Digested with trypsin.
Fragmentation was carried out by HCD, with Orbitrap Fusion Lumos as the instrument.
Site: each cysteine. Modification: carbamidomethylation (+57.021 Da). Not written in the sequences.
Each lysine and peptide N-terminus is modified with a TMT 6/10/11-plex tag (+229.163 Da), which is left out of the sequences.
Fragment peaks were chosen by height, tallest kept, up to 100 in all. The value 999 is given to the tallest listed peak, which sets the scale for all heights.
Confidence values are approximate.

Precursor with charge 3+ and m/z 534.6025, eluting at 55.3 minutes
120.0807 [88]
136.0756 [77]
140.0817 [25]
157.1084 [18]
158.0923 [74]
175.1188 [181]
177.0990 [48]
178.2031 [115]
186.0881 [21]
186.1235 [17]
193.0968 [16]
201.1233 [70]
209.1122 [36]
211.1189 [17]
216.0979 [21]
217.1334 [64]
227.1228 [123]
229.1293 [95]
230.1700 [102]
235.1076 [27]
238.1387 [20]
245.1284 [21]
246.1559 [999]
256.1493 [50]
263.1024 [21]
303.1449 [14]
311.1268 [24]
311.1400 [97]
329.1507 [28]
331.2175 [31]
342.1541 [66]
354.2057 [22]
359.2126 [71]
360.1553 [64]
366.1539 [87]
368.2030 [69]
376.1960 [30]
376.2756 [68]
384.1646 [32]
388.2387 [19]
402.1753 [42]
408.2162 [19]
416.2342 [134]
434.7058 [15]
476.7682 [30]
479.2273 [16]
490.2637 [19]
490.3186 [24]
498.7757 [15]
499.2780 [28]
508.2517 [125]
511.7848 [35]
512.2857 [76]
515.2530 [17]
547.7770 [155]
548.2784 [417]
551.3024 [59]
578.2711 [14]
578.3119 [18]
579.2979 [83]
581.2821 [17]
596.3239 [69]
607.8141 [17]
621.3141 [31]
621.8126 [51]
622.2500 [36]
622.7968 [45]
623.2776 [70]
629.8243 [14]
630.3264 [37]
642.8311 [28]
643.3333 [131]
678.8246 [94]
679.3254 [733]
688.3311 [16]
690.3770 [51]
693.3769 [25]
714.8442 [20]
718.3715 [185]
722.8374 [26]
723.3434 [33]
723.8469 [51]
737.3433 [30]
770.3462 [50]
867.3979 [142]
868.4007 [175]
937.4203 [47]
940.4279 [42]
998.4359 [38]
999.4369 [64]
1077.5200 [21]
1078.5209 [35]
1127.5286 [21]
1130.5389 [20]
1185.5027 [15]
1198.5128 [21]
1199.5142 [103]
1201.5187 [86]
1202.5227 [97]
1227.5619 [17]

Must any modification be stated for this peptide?
Negative.

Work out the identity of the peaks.
| m/z | ion |
|---|---|
| 175.1188 | y1 |
| 246.1559 | y2 |
| 508.2517 | y4 |
| 623.2776 | y5 |
| 770.3462 | y6 |
| 867.3979 | y7 |
| 359.2126 | b1 |
| 416.2342 | b2 |
| 579.2979 | b3 |
| 368.2030 | b4²⁺ |
| 490.2637 | b6²⁺ |
| 547.7770 | b7²⁺ |
| 621.3141 | b8²⁺ |
| 678.8246 | b9²⁺ |
| 157.1084 | y1-H2O |
| 158.0923 | y1-NH3 |
| 229.1293 | y2-NH3 |
| 718.3715 | b4-NH3 |
| 408.2162 | b5-NH3²⁺ |
| 1077.5200 | b7-NH3 |
| 331.2175 | a1 |
| 388.2387 | a2 |
| 551.3024 | a3 |
| 217.1334 | int(PF-CO) |
| 235.1076 | int(FD-CO) |
| 245.1284 | int(PF) |
| 263.1024 | int(FD) |
| 360.1553 | int(PFD) |
| 622.2500 | int(PFDFD) |
| 120.0807 | immonium F |
| 136.0756 | immonium Y |
| 230.1700 | cleaved tag |

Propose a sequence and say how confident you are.
EGYRPFDFDAR
Probability: 0.99